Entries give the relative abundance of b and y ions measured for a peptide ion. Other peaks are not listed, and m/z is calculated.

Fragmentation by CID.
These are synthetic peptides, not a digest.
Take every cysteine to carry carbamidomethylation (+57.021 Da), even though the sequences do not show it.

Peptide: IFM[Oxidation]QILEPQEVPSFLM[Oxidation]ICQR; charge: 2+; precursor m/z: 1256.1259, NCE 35
463.208|3 y3
536.254|4 b4
576.292|2 y4
649.338|6 b5
698.342|2 y11++
723.328|5 y5
762.422|10 b6
810.897|2 y13++
836.412|6 y6
875.419|2 y14++
891.464|37 b7
983.480|3 y7
1052.532|1 y17++
1070.512|2 y8
1116.576|4 b9
1126.050|2 y18++
1167.565|97 y9
1245.618|4 b10
1266.633|9 y10
1344.687|48 b11
1395.676|5 y11
1620.787|100 y13
1675.840|5 b14
1749.830|20 y14
1788.924|4 b15
1862.914|11 y15
1935.959|2 b16
1975.998|1 y16

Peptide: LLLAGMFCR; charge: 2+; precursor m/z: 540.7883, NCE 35
175.119|8 y1
227.175|50 b2
335.150|8 y2
340.259|28 b3
411.297|35 b4
427.704|71 y7++
468.318|15 b5
482.218|25 y3
484.246|8 y8++
599.359|15 b6
613.258|17 y4
670.280|99 y5
741.317|68 y6
746.427|6 b7
854.401|100 y7
906.458|7 b8
967.485|2 y8

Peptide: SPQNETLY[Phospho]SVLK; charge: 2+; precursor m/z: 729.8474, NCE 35
260.197|7 y2
313.151|4 b3
359.265|8 y3
427.194|11 b4
446.297|21 y4
452.233|2 y7++
556.236|29 b5
637.805|30 y10++
657.284|8 b6
686.331|51 y11++
689.327|59 y5
770.368|7 b7
802.411|34 y6
903.459|100 y7
1013.398|8 b8
1032.501|18 y8
1100.430|4 b9
1146.544|48 y9
1199.498|6 b10
1274.603|2 y10
1312.582|7 b11

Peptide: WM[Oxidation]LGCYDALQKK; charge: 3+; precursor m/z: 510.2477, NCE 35
258.679|2 y4++
275.208|3 y2
294.197|20 y5++
334.122|14 b2
403.266|5 y3
433.243|3 y7++
447.206|5 b3
516.350|8 y4
541.769|51 y9++
587.388|10 y5
598.311|95 y10++
664.258|8 b5
671.828|100 y11++
691.815|7 b11++
702.414|8 y6
865.478|2 y7
942.348|3 b7

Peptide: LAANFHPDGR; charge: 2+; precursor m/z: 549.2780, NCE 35
185.128|5 b2
232.140|62 y2
256.166|2 b3
291.143|5 y5++
347.167|4 y3
364.677|3 y6++
370.208|5 b4
376.198|2 b7++
421.699|18 y7++
444.220|100 y4
457.217|82 y8++
462.222|2 b9++
492.736|31 y9++
517.277|11 b5
581.279|61 y5
654.336|71 b6
728.347|26 y6
751.389|1 b7
842.390|13 y7
866.416|65 b8
913.427|13 y8
984.465|1 y9

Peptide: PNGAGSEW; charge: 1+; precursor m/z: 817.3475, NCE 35
269.124|11 b3
334.140|4 y2
340.162|15 b4
397.183|9 b5
421.172|6 y3
478.193|7 y4
484.215|13 b6
549.230|17 y5
606.252|74 y6
613.258|100 b7
720.295|17 y7

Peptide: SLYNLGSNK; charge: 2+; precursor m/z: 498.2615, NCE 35
201.123|20 b2
261.156|2 y2
348.188|7 y3
364.187|6 b3
398.203|26 y7++
405.209|27 y4
454.745|2 y8++
478.230|5 b4
518.293|10 y5
591.314|13 b5
632.336|25 y6
648.335|3 b6
735.367|1 b7
795.400|100 y7

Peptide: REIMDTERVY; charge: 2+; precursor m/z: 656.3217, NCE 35
281.150|2 y2
286.151|3 b2
399.235|3 b3
437.251|26 y3
438.200|4 b7++
516.251|59 b8++
530.276|11 b4
566.293|23 y4
645.302|100 b5
667.341|95 y5
746.350|7 b6
782.368|6 y6
875.393|22 b7
913.408|5 y7
1026.492|11 y8
1155.535|9 y9

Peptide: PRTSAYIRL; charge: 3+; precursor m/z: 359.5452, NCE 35
132.102|2 y1
178.108|1 b3++
201.147|6 y3++
221.624|11 b4++
254.161|5 b2
257.143|31 b5++
282.679|65 y4++
288.203|26 y2
318.197|4 y5++
338.674|34 b6++
395.216|2 b7++
401.287|100 y3
412.237|2 y7++
442.241|16 b4
473.267|12 b8++
490.288|5 y8++
513.278|70 b5
564.350|58 y4
635.388|5 y5
676.341|8 b6